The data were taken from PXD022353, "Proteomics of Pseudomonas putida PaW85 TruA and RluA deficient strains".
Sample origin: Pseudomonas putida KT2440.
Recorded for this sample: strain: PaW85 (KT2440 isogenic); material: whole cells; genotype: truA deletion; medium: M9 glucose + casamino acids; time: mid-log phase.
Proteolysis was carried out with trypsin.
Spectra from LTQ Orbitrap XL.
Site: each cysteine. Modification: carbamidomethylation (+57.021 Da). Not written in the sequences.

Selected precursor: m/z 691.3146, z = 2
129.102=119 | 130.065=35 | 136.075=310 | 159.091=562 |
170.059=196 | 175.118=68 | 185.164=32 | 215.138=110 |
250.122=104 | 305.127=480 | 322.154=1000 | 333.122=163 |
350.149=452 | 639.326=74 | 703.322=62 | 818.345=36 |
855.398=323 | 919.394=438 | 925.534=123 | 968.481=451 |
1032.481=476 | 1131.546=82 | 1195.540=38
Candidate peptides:
* WYITDM[Oxidation]FYAR: 99%
Monoisotopic mass: 1380.6173 Da; Precursor error: -1.9 ppm; Explained intensity: 78%; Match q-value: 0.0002; Source protein: Outer membrane porin F (oprF, Q88L46); Taxon: Pseudomonas putida; Precursor neutral mass: 1380.615 Da
Assigned peaks: 136.075 (Imm-Y), 159.091 (Imm-W), 175.118 (y_1), 215.138 (internal IT), 322.154 (a_2), 350.149 (b_2), 639.326 (y_5-CH4SO), 703.322 (y_5), 818.345 (y_6), 855.398 (y_7-CH4SO), 919.394 (y_7), 968.481 (y_8-CH4SO), 1032.481 (y_8), 1131.546 (y_9-CH4SO), 1195.540 (y_9)